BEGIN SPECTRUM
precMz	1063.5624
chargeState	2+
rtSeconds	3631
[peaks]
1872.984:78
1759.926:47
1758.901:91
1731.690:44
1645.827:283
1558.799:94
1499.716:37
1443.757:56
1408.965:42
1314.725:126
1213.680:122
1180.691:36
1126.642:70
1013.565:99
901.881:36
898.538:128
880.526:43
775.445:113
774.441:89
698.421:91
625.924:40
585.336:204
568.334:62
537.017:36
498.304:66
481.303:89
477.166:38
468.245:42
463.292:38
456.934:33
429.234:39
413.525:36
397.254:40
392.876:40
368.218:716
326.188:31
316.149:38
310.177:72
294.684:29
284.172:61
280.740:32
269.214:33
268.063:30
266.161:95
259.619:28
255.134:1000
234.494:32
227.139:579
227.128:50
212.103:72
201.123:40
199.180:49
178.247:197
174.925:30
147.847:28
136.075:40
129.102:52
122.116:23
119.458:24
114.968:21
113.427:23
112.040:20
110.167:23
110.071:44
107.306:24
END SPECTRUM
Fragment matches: y2 +HK at 284.172, y3 +L at 397.254, y4 +T at 498.304, y5 +S at 585.336, y6 +L at 698.421, y8 +SL at 898.538, y9 +D at 1013.565, y10 +L at 1126.642, y11 +S at 1213.680, y12 +T at 1314.725, y13 +E at 1443.757, y14 +D at 1558.799, y15 +S at 1645.827, y16 +I at 1758.901, b2 +(+26)-EV at 255.134, b3 +L at 368.218, b4 +I at 481.303, b5 +S at 568.334, y1-H2O at 129.102, y2-H2O at 266.161, y8-H2O at 880.526, b4-H2O at 463.292, a2 at 227.139, int IS at 201.123, int ISD at 316.149, int LISD at 429.234, H immonium at 110.071
Potential peptides:
1) (+26)-EVLISDETSLDSLLSTLHK (90%)
PTMs: an acetaldehyde adduct on the N-terminus
Calculated mass: 2125.1154 Da
Explained intensity: 72%
Bonds covered: 15 of 18
Precursor neutral mass: 2125.110 Da

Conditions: The material is from Prevotella intermedia ATCC 25611 = DSM 20706. Sample details: strain: ATCC 25611. Digestion enzyme: trypsin. Instrument of acquisition: Orbitrap Fusion Lumos.